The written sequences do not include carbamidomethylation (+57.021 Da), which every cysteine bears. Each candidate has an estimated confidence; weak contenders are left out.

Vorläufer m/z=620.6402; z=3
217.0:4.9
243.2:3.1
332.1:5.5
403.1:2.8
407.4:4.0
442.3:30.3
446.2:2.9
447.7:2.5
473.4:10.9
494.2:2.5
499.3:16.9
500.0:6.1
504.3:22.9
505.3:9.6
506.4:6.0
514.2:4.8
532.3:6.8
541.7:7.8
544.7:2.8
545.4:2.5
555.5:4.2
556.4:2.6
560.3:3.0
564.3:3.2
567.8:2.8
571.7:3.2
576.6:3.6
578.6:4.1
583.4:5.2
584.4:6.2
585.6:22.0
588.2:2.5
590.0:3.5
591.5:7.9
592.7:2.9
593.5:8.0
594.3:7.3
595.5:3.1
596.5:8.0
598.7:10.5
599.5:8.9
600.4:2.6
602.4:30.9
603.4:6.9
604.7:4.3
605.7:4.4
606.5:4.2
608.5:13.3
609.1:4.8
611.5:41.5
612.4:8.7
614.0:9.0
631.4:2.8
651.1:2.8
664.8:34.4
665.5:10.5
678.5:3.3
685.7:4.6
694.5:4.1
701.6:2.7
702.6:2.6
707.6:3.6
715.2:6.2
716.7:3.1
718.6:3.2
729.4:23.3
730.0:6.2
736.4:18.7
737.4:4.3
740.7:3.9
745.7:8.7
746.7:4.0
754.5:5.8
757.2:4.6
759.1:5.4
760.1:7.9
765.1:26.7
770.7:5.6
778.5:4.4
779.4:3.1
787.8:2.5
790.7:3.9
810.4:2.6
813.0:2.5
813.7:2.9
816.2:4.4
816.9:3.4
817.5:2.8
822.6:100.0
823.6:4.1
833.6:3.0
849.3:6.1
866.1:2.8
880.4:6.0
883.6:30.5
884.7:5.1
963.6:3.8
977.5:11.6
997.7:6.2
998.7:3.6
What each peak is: y4 at 473.4; y5 at 602.4; y8 at 883.6; y8++ at 442.3; y12++ at 664.8; y13++ at 729.4; y14++ at 765.1; y15++ at 822.6; b4 at 403.1; b5 at 532.3; b6 at 631.4; b7 at 778.5; b8 at 849.3; b9 at 977.5; a5 or y14-H2O+++ at 504.3; y5 iso1 at 603.4; y8 iso1 at 884.7
Best candidate: TDDAEVM[Oxidation]AKPAIEGIQR
Confidence in the match: high
Mods: oxidation on M7; Monoisotopic mass: 1858.9095 Da; Error: -5.8 ppm; Matched intensity: 43%; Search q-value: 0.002; Species: Staphylococcus aureus; Order not fixed by the main ion series: T1-D2, P10-I12, G14-R17

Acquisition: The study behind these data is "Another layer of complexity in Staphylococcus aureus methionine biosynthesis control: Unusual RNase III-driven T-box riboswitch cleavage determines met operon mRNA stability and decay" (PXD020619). The sample is from Staphylococcus aureus subsp. aureus str. Newman. Sample conditions: strain: Newman; material: cells; medium: chemically defined medium without methionine; treatment: methionine addition after methionine deprivation; dose: 10 mM methionine; time: 60 min after methionine addition; method: Orbitrap Elite, label-free. Proteolysis: trypsin. Fragmentation was carried out by CID. MS2 resolution: low (0.5 m/z tolerance).